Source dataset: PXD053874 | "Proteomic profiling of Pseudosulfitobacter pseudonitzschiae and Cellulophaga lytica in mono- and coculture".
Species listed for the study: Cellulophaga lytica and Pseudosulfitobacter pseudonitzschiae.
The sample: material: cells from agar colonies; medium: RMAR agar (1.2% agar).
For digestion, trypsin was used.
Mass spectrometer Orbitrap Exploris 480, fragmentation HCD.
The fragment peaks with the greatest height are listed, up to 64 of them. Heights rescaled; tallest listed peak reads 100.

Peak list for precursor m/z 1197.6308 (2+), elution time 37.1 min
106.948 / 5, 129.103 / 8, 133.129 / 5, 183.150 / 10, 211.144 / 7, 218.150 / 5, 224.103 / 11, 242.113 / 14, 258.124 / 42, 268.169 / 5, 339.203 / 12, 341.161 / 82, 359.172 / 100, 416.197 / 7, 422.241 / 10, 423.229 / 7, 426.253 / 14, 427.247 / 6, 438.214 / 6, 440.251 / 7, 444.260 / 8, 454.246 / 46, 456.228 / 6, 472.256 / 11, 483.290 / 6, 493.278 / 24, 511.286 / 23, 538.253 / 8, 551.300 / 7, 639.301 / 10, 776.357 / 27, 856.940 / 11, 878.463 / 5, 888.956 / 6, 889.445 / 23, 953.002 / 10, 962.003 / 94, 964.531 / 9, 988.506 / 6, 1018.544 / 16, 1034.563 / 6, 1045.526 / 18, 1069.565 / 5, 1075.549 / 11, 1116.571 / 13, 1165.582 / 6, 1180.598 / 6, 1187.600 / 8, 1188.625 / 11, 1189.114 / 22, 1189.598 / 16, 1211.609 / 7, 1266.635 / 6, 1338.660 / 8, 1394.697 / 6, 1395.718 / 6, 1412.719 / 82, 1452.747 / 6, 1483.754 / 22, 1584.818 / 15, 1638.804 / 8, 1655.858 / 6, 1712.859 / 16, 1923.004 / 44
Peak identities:
  423.229 y3 +FEK
  538.253 y4 +D
  639.301 y5 +T
  776.357 y6 +H
  889.445 y7 +I
  988.506 y8 +V
  1045.526 y9 +G
  1116.571 y10 +A
  1187.600 y11 +A
  1412.719 y13 +PQ
  1483.754 y14 +A
  1584.818 y15 +T
  1655.858 y16 +A
  1712.859 y17 +G
  856.940 y17^2
  1923.004 y19 +PI
  962.003 y19^2
  1018.544 y20^2 +I
  258.124 b2 +AW
  359.172 b3 +T
  472.256 b4 +I
  129.103 y1-H2O
  1394.697 y13-H2O
  1638.804 y16-NH3
  953.002 y19-H2O^2
  341.161 b3-H2O
  454.246 b4-H2O
  551.300 b5-H2O
  964.531 b10-H2O
  444.260 a4
  1188.625 p-H2O^2
  1189.114 p-NH3^2
  183.150 int(IP-CO)
  211.144 int(IP)
  339.203 int(PIGA)
  440.251 int(PIGAT)
  511.286 int(PIGATA)
ID: AWTIPIGATAPQAAGVIHTDFEK
Confidence in the match: near certain
Modifications: none
Molecular formula: C110H168N28O32
Calculated mass: 2393.2379 Da
Precursor mass error: +3.8 ppm
Cleavages seen: 17 of 22
Taxon: Cellulophaga lytica
Observed mass: 2393.247 Da